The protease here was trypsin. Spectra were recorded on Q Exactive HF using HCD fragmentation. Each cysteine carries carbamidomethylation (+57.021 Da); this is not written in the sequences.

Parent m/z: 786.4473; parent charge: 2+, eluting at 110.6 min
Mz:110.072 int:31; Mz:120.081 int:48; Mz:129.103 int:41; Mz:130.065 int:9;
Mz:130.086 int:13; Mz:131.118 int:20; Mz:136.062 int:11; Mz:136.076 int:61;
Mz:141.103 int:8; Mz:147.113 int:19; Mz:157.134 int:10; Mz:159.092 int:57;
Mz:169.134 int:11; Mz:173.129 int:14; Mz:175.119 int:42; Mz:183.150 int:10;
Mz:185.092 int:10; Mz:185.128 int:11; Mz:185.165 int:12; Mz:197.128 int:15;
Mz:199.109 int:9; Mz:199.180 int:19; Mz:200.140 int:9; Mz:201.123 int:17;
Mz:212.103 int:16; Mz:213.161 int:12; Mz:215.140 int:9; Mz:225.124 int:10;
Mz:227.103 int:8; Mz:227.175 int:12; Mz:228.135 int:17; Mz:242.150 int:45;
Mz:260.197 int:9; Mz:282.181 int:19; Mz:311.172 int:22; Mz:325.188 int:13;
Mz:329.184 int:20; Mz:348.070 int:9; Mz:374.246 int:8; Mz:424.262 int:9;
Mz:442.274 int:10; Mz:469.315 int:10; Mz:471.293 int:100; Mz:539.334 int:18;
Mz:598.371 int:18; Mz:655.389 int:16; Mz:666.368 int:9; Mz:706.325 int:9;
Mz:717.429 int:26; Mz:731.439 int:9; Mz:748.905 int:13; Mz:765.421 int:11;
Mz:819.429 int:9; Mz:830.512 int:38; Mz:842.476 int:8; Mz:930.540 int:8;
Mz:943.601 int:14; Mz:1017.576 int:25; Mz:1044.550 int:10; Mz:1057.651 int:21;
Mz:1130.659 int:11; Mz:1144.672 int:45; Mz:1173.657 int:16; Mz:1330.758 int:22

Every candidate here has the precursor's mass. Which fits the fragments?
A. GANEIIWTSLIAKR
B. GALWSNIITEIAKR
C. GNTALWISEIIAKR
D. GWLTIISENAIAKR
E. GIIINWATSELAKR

Which one? B, GALWSNIITEIAKR.

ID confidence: 0.99
Ion assignments: 159.092 is imm. W | 175.119 is y1 | 242.150 is b3 | 374.246 is y3 | 598.371 is y5-18 | 717.429 is y6 | 830.512 is y7 | 943.601 is y8 | 1057.651 is y9 | 1144.672 is y10 | 1330.758 is y11
Probably co-isolated: LQSLLSAQFIPNIK (2+), giving 147.113 is y1 | 260.197 is y2 | 329.184 is b3 | 471.293 is y4 | 930.540 is y8 | 1017.576 is y9 | 1130.659 is y10